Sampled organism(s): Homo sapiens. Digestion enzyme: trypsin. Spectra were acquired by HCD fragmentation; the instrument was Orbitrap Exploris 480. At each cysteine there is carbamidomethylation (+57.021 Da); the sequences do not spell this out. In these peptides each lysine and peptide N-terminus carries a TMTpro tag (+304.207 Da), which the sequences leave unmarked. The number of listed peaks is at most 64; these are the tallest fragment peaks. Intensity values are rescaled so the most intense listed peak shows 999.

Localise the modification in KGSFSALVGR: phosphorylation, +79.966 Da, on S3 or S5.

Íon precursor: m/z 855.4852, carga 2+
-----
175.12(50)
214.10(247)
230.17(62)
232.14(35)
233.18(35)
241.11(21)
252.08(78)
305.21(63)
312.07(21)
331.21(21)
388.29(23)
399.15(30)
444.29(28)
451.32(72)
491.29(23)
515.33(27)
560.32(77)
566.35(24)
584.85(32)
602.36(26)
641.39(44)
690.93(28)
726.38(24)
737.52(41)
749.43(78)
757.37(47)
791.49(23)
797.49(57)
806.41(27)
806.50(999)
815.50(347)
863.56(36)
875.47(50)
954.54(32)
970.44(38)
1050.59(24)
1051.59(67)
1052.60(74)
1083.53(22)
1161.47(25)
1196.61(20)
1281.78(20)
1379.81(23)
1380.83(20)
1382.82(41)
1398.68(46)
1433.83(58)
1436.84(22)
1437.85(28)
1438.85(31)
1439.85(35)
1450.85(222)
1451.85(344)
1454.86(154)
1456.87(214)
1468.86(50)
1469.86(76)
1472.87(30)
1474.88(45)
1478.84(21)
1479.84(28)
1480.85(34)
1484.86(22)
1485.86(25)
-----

S3 is the site: KGS(+79.97)FSALVGR. The site that agrees with y(6) at 602.36 and y(7) at 749.43 is S3 and not S5.

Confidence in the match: 99%
Peak annotations: precursor-H3PO4++ 806.50 | y(7) 749.43 | cleaved tag 305.21 | y(1) 175.12 | y(9)-H3PO4 875.47 | b(7)-H3PO4++ 641.39 | b(1) 737.52 | b(3)-H3PO4 863.56 | y(2) 232.14 | b(8) 2nd isotope 1480.85 | b(6)-H3PO4++ 584.85 | b(8) isotope 1479.84 | b(8)-H3PO4++ 690.93 | y(4) 444.29 | y(5) 515.33 | y(6) 602.36 | y(3) 331.21 | b(8) 1478.84 | b(7)-H3PO4 1281.78